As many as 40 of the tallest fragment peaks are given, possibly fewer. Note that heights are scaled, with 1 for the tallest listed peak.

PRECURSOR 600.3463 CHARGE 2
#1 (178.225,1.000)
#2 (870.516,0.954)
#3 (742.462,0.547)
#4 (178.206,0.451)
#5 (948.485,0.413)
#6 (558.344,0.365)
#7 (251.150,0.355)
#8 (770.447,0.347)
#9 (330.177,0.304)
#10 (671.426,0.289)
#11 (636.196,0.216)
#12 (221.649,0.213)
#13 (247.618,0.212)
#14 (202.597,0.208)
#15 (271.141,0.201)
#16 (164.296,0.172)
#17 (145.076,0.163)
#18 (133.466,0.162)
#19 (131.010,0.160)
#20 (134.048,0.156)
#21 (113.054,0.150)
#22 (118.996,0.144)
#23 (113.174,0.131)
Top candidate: SK[GG]QAILAAQR [90%]
Monoisotopic mass: 1198.6782 Da | Share of listed intensity explained: 36% | Bond coverage: 4 of 9 | Source protein: Endothelial differentiation-related factor 1 (EDF1, O60869) | Observed mass: 1198.678 Da | Order not shown by the fragments: S1-K2, L6-R10
Marked peaks: y8 870.516; y7 742.462; y5 558.344; b2 330.177; y6 671.426; internal AAQ 271.141

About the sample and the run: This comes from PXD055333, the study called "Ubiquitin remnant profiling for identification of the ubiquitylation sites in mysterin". Taxon: Homo sapiens. The sample: strain: HEK293T; material: cells; extract: K-ε-GG ubiquitin remnant peptide enrichment. Digested with trypsin. MS/MS on Orbitrap Fusion Lumos, fragmentation by HCD.